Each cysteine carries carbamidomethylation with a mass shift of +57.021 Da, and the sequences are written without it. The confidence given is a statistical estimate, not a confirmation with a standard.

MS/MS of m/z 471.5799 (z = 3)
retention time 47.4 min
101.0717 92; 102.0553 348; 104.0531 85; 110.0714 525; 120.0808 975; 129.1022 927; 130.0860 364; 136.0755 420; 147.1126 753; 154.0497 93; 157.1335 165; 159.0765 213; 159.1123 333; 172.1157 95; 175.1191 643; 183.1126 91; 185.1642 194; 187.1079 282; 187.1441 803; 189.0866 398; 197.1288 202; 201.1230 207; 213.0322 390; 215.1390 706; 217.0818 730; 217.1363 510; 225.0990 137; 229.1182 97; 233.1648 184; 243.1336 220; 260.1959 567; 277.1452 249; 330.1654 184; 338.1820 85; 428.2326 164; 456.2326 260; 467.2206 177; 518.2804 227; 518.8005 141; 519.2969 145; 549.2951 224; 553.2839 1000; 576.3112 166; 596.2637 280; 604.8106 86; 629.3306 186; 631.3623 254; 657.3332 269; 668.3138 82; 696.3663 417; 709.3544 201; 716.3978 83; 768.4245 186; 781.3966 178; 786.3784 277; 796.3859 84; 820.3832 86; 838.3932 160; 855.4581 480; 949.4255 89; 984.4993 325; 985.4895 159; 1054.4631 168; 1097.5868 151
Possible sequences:
#1 VSELESHIEELK (confident)
Formula: C61H101N15O23
Monoisotopic mass: 1411.7195 Da
Precursor mass error: -1.1 ppm
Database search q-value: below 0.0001
Precursor neutral mass: 1411.718 Da
Assigned peaks: 102.0553 imm E, 110.0714 imm H, 129.1022 y1-H2O, 130.0860 y1-NH3, 147.1126 y1, 159.1123 a2, 187.1079 b2, 260.1959 y2, 330.1654 int. SEL, 338.1820 int. SHI, 428.2326 y7²⁺, 518.2804 y4, 549.2951 y9²⁺, 604.8106 y10-H2O²⁺, 631.3623 y5, 657.3332 y11²⁺, 768.4245 y6, 855.4581 y7, 984.4993 y8, 1097.5868 y9

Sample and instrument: Species: Dreissena polymorpha. Enzymatic digestion was performed using trypsin. Source instrument: Q Exactive.